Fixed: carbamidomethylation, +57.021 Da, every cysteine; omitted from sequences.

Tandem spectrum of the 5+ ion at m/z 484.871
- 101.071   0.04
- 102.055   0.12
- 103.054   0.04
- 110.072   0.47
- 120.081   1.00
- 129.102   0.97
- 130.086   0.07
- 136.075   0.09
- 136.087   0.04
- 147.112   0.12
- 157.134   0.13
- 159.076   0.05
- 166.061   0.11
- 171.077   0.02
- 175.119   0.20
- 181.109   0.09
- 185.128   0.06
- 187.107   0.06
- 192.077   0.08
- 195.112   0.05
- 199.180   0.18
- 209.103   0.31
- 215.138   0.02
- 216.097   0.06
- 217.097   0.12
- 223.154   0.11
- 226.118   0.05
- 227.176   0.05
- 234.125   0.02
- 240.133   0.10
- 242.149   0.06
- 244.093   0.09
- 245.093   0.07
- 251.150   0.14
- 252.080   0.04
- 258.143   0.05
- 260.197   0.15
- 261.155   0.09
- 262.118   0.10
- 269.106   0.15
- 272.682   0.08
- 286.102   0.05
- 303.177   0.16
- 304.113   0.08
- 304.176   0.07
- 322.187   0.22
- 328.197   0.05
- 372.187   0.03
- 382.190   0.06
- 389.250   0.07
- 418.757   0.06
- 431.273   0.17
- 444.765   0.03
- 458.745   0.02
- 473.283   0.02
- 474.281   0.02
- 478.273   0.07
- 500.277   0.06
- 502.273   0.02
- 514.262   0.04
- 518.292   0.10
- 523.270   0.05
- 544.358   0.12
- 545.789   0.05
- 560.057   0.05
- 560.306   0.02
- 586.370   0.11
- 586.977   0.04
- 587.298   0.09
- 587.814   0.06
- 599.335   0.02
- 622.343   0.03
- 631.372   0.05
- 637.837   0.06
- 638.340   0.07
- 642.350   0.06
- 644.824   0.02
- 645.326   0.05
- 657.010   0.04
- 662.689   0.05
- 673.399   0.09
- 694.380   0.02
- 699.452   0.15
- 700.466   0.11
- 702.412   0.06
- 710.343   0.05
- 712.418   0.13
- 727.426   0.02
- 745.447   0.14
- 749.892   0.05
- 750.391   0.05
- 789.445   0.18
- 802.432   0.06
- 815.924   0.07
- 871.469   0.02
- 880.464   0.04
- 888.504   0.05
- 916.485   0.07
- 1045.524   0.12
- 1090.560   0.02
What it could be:
  IAHLAGVKDQLTKENEELKQR [firm]
Mods: none
Formula: C104H178N32O34
Bonds covered: 14 of 20
Protein: Nucleoprotein TPR (TPR, P12270)
Location: 1564-1584
Organism: Homo sapiens
Neutral mass: 2419.319 Da
Order not shown by the fragments: I1-A2, A5-V7, D9-Q10, T12-K13, N15-E16
Fragment ions:
ion	m/z
imm H	110.072
b3	322.187
y1	175.119
y3	431.273
y2	303.177
a2	157.134
y4	544.358
imm E	102.055
y8	1045.524
y5	673.399
y4++	272.682
b3-H2O	304.176
y7	916.485
y13++	815.924
y10++ M+1	638.340
y10++	637.837
b2	185.128
internal LAG	242.149
y12-NH3++ M+1	750.391
y17+++	662.689
y5-H2O++	328.197
y12-NH3++	749.892
y8++	523.270
y8-H2O++	514.262
imm Q	101.071
y14+++	586.977
internal KDQ	372.187
y11++	694.380
y7++	458.745

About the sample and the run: organism=Homo sapiens. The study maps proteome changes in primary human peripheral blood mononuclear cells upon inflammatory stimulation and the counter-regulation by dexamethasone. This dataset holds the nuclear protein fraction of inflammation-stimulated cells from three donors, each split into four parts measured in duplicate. Experimental condition: material: peripheral blood mononuclear cells; treatment: inflammatory stimulation; extract: nuclear proteins; method: Q Exactive LC-MS/MS. Digestion protease: trypsin. Which fragmentation method? HCD.